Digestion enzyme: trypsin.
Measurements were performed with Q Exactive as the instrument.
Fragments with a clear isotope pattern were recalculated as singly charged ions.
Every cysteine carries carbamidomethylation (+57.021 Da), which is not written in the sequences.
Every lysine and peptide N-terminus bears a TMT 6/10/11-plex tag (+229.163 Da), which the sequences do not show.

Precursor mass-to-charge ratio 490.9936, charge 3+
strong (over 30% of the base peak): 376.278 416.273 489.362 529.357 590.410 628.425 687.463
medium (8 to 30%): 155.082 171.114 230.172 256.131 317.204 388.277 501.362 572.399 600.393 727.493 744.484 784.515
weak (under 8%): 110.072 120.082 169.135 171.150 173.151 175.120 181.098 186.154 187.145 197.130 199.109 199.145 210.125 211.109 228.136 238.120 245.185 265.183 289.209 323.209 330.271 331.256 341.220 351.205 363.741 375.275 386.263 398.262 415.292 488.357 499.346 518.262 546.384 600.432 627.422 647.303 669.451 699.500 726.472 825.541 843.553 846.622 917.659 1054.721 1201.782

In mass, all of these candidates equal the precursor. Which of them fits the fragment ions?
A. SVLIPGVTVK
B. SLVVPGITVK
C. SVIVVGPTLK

Choice C (SVIVVGPTLK).

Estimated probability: 99%
Fragment assignments:
m/z 155.082: int GP
m/z 171.114: int PT-CO
m/z 171.150: int VV-CO
m/z 181.098: int PT-H2O
m/z 199.109: int PT
m/z 199.145: int VV
m/z 230.172: whole tag
m/z 238.120: int GPT-H2O
m/z 245.185: y2 2+
m/z 256.131: int GPT
m/z 289.209: a1
m/z 317.204: b1
m/z 363.741: y5-H2O 2+
m/z 376.278: y1
m/z 388.277: a2
m/z 398.262: b2-H2O
m/z 416.273: b2
m/z 489.362: y2
m/z 501.362: a3
m/z 529.357: b3
m/z 572.399: y3-H2O
m/z 590.410: y3
m/z 600.432: a4
m/z 628.425: b4
m/z 669.451: y4-H2O
m/z 687.463: y4
m/z 699.500: a5
m/z 726.472: y5-H2O
m/z 727.493: b5
m/z 744.484: y5
m/z 784.515: b6
m/z 825.541: y6-H2O
m/z 843.553: y6